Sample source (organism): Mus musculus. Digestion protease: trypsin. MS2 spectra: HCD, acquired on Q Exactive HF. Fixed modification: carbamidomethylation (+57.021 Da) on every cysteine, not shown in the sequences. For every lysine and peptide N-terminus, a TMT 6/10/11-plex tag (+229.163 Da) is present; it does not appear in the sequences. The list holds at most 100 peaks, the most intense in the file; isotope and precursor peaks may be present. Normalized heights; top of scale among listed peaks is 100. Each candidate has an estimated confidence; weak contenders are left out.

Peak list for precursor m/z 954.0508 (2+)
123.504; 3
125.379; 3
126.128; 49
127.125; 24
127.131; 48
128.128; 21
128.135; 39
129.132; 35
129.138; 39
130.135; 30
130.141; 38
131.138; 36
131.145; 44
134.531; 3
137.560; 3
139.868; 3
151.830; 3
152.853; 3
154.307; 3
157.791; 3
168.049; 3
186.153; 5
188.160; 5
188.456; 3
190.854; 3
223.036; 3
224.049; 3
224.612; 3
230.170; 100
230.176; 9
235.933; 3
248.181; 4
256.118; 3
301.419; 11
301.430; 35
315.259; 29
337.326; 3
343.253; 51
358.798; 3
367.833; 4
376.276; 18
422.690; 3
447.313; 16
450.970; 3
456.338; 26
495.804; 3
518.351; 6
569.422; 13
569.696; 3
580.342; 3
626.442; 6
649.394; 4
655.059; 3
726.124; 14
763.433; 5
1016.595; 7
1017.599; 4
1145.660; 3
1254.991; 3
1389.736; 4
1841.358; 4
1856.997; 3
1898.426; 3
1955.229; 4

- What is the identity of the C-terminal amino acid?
  Residue: lysine (K).

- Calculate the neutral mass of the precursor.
  The neutral mass is 1906.087 Da, from (m/z − 1.00728) × 2.

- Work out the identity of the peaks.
  230.170 is cleaved tag, 343.253 is b1, 126.128 is tag reporter, 127.131 is tag reporter, 131.145 is tag reporter, 129.138 is tag reporter, 128.135 is tag reporter, 130.141 is tag reporter, 131.138 is tag reporter, 129.132 is tag reporter, 130.135 is tag reporter, 315.259 is a1, 456.338 is b2, 127.125 is tag reporter, 128.128 is tag reporter, 376.276 is y1, 447.313 is y2, 569.422 is b3, 1016.595 is b7, 518.351 is y3, 626.442 is b4, 763.433 is y5, 1017.599 is b7 13C, 1389.736 is b10, 649.394 is y4

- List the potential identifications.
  {"IILGQFDQNMAAK": "99%"}

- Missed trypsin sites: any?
  No missed cleavages.

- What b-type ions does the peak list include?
  b1, b2, b3, b4, b7 and b10.

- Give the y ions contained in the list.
  y1, y2, y3, y4 and y5.